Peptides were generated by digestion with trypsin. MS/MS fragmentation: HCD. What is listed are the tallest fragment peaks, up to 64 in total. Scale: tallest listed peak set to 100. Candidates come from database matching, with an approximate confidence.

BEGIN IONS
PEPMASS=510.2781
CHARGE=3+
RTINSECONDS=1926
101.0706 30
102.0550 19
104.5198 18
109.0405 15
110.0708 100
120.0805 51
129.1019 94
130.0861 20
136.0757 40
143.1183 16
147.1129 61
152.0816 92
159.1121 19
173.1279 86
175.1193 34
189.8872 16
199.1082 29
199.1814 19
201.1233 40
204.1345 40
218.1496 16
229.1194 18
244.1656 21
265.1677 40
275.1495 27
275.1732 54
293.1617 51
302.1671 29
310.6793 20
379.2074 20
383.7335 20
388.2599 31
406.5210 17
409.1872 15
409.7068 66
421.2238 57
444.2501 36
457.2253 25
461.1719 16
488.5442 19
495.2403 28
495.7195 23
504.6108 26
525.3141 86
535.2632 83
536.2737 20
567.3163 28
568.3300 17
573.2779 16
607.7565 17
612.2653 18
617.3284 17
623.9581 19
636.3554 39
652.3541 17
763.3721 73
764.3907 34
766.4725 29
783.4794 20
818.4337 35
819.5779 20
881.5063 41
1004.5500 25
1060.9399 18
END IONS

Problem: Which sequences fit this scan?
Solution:
- (+42.01)-HIQNIDIQHLAGK	99%

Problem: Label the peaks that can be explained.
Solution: 147.11 y1+, 204.13 y2+, 275.17 y3+, 388.26 y4+, 525.31 y5+, 383.73 y7++, 293.16 b2+, 421.22 b3+, 535.26 b4+, 763.37 b6+, 129.10 y1-H2O+, 130.09 y1-NH3+, 636.36 y6-NH3+, 275.15 b2-H2O+, 152.08 a1+, 265.17 a2+, 504.61 precursor-NH3+++, 201.12 int. ID-CO, 229.12 int. ID, 379.21 int. IQH, 101.07 immonium Q, 110.07 immonium H